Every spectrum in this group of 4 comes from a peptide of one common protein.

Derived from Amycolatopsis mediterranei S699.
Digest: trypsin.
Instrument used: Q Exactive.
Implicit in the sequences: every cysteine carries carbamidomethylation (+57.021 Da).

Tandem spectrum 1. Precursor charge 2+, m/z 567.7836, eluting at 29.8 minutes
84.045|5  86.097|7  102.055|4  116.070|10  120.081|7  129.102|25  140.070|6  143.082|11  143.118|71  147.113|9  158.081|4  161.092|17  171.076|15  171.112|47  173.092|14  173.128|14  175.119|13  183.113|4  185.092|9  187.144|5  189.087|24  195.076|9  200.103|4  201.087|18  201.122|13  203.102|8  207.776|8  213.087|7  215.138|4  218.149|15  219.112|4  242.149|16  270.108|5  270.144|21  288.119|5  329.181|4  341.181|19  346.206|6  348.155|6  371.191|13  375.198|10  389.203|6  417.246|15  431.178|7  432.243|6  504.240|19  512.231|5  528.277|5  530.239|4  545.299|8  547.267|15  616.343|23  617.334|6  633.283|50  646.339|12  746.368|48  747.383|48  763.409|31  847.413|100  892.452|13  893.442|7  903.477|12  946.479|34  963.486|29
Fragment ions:
84.045: Imm-E-H2O
86.097: Imm-L/I
102.055: Imm-E
161.092: a2
171.076: b2-H2O
175.119: y1
189.087: b2
270.144: b3-H2O
371.191: b4-H2O
375.198: y3
389.203: b4
504.240: y4
633.283: y5
746.368: y6
847.413: y7
946.479: y8
Best hit: STVTLEEAER (99%)
Likely interfering peptide: AVAEFAQAQAK [z=2] - y1 147.113, b2 171.112, y2 218.149, b3 242.149, y3 346.206, y4 417.246, y5 545.299, y6 616.343, y7 763.409, y8 892.452, y9 963.486

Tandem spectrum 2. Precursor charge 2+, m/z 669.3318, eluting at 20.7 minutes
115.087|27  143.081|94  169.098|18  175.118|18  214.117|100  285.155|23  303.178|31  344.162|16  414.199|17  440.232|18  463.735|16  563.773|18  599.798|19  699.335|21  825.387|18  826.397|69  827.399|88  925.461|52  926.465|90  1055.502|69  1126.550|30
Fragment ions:
115.087: a2
143.081: b2
175.118: y1
214.117: b3
285.155: b4
303.178: y2
414.199: b5
440.232: y3
825.387: y6
Best hit: AAAAEVQEQHQR (99%)

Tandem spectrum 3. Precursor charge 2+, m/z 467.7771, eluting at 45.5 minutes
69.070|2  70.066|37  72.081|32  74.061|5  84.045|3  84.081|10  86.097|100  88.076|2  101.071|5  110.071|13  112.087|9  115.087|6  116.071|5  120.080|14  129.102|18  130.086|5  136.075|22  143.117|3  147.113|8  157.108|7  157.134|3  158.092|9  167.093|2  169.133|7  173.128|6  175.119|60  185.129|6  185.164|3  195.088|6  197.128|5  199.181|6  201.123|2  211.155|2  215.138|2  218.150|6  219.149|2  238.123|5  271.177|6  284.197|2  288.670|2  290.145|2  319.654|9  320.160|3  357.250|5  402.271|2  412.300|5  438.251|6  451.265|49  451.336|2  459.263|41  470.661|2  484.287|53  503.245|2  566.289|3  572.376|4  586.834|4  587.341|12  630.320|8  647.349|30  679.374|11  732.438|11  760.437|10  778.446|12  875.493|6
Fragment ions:
72.081: Imm-V
86.097: Imm-L/I
112.087: Imm-R-NH3
136.075: Imm-Y
157.108: y1-H2O
158.092: y1-NH3
175.119: y1
271.177: y2-NH3
451.265: y3
459.263: parent-NH3++
484.287: b4
566.289: y4
630.320: b5-NH3
647.349: b5
679.374: y5
732.438: a6
760.437: b6
778.446: y6
Best hit: RVLDYIR (99%)

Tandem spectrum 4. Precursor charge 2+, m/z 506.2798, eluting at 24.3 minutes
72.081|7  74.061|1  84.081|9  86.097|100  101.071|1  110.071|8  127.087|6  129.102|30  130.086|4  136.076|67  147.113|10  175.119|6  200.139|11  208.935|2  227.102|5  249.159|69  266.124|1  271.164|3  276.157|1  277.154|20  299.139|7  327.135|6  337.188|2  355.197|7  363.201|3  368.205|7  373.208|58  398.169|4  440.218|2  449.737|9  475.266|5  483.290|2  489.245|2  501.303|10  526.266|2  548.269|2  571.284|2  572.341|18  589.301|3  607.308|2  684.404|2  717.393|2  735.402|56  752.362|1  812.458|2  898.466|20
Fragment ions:
84.081: Imm-K-NH3
86.097: Imm-L/I
129.102: y1-H2O
130.086: y1-NH3
136.076: Imm-Y
147.113: y1
200.139: AK internal
227.102: PE internal
249.159: a2
276.157: y2
277.154: b2
299.139: YY-CO internal
327.135: YY internal
355.197: y3-H2O
363.201: YAK internal
368.205: y6++
373.208: y3
398.169: YYA internal
440.218: b3
449.737: y7++
483.290: y4-H2O
501.303: y4
526.266: YYAK internal
572.341: y5
717.393: y6-H2O
735.402: y6
898.466: y7
Best hit: IYYAKPEK (99%)

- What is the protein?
  Oligoribonuclease (RAM_36335, A0A9R0P3T5).

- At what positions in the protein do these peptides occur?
  STVTLEEAER (64-73), RVLDYIR (74-80), IYYAKPEK (135-142), AAAAEVQEQHQR (180-191).

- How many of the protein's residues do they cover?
  Sequence coverage is 19% (37 of 191 residues).